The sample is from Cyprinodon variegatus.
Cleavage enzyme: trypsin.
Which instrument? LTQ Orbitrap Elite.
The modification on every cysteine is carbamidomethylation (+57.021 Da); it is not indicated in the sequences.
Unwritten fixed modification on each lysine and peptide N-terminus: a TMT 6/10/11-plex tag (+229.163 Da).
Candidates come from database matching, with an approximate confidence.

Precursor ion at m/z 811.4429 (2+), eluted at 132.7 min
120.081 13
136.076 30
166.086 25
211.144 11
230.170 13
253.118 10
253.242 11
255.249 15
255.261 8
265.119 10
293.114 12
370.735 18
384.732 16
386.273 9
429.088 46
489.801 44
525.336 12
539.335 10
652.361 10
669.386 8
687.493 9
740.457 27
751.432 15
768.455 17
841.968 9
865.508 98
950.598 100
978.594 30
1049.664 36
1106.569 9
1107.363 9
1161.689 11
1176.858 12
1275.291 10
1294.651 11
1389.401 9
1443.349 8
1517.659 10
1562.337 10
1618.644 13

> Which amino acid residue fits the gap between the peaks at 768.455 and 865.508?
The gap comes to 97.053. The residue that fits is proline (P), residue mass 97.053.

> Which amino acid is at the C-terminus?
Residue: phenylalanine (F).

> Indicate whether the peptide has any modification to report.
No, there is none to report.

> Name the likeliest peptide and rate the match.
RPEGVPLVYESF
Estimated probability: 0.99

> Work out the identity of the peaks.
- imm. F, 120.081
- imm. Y, 136.076
- y1, 166.086
- internal PL, 211.144
- cleaved tag, 230.170
- y2, 253.118
- internal YE-CO, 265.119
- internal YE, 293.114
- b1, 386.273
- b7++, 489.801
- b8++, 539.335
- b4-NH3, 652.361
- b4, 669.386
- a5, 740.457
- b5-NH3, 751.432
- b5, 768.455
- b6, 865.508
- a7, 950.598
- b7, 978.594

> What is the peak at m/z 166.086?
m/z 166.086: y1, the last residue (F), charge 1+.

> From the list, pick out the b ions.
b1, b4, b5, b6, b7 and b8.